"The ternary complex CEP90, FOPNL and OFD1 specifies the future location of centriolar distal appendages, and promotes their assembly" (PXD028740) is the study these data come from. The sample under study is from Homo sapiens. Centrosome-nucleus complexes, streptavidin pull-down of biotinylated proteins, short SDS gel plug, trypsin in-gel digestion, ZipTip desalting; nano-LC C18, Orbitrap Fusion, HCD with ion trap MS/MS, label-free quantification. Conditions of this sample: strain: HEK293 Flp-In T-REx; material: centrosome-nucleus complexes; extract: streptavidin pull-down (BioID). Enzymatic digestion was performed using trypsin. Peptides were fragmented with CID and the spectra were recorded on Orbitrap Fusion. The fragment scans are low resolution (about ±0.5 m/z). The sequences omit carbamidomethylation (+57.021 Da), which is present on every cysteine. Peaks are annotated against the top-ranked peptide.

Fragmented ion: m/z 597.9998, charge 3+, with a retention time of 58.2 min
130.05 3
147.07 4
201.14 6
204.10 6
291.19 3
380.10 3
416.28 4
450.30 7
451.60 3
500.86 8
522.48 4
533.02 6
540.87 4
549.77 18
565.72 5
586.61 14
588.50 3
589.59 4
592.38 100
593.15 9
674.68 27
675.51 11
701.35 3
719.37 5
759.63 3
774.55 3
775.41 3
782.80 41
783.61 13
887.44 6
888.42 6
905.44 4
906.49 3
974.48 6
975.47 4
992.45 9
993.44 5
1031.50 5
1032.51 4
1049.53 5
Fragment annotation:
y1 +K: 147.07
y4 +PAT: 416.28
y9^2: 500.86
y12^2 +PHI: 674.68
y14^2 +SE: 782.80
b8: 905.44
y1-NH3: 130.05
a2: 201.14
p-H2O^3: 592.38
Call: EVSEPHILETLKPATK (confidence 90%)
Mass error: -0.1 ppm
Bond coverage: 6 of 15
Protein match: Protein SON (SON, P18583)
Location: 195-210
Neutral mass: 1790.978 Da
Residues the ladder does not order: E1-V2, S3-E4, P5-I7, E9-K12, P13-T15